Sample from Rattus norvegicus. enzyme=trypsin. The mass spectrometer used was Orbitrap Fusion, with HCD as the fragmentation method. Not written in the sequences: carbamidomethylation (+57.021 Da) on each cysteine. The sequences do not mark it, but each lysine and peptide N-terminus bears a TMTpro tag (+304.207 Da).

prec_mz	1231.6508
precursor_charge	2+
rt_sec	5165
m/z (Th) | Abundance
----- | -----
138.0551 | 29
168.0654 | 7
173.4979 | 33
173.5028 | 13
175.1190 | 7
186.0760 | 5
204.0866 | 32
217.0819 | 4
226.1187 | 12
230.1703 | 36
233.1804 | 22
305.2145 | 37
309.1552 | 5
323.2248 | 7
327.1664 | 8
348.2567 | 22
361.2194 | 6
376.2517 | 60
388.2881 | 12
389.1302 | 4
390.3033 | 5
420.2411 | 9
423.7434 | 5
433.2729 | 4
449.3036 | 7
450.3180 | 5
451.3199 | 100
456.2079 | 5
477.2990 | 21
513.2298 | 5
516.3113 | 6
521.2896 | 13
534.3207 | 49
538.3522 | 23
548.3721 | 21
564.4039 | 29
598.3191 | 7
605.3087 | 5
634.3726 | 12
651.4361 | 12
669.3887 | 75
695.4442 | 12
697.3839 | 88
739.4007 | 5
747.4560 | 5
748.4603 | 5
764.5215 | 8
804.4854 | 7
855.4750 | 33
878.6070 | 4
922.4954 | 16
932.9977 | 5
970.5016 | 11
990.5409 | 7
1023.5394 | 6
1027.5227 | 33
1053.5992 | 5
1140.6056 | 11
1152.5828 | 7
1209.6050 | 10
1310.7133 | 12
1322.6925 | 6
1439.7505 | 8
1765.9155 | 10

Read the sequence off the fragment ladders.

A neutral mass of 2461.287 Da follows from the precursor at m/z 1231.6508 with charge 2+.

y-ion series, C-terminus onward, starting at 19.018 (water plus a proton):
y1 451.3199: +432.3021 = K(+304.21)
y2 564.4039: +113.0840 = L/I
y3 695.4442: +131.0403 = M
y4 855.4750: +160.0308 = C(+57.02)
y5 970.5016: +115.0266 = D
y6 1027.5227: +57.0211 = G
y7 1140.6056: +113.0829 = L/I
y9 1310.7133: +170.1077 = a gap consistent with A + V, or G + L/I
y10 1439.7505: +129.0372 = E
y? 1765.9155: +326.1650 = a gap, not read here
Last y -> MH+ (whole peptide): 696.38 = a gap, not read here

b ladder from the N-terminus, baseline proton = 1.007:
b1 376.2517: +375.2444 = A with the terminal +304.21
b2 477.2990: +101.0473 = T
b3 534.3207: +57.0217 = G
b4 697.3839: +163.0632 = Y
b6 922.4954: +225.1115 = a gap consistent with P + Q
b7 1023.5394: +101.0440 = T
b8 1152.5828: +129.0434 = E
b9 1209.6050: +57.0222 = G
b10 1322.6925: +113.0875 = L/I

Putting the steps together: ATGY<gap 225.1115>TEGLLGDCMLK. This is not a full sequence. L stands for leucine or isoleucine, which have the same mass.

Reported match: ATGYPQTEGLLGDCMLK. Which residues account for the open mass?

225.1115 = PQ (calculated 225.111)
Total: 2461.284 Da calculated, 2461.287 Da from the precursor.

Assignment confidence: firm
Peaks accounted for: y1 = 451.3199; y2 = 564.4039; y3 = 695.4442; y4 = 855.4750; y5 = 970.5016; y6 = 1027.5227; y7 = 1140.6056; y9 = 1310.7133; y10 = 1439.7505; y13 = 1765.9155; b1 = 376.2517; b2 = 477.2990; b3 = 534.3207; b4 = 697.3839; b6 = 922.4954; b7 = 1023.5394; b8 = 1152.5828; b9 = 1209.6050; b10 = 1322.6925; b3-H2O = 516.3113; a1 = 348.2567; a2 = 449.3036; a4 = 669.3887; int PQ = 226.1187; int PQT-H2O = 309.1552; int PQT = 327.1664; int PQTE = 456.2079; int PQTEG = 513.2298; cleaved tag = 305.2145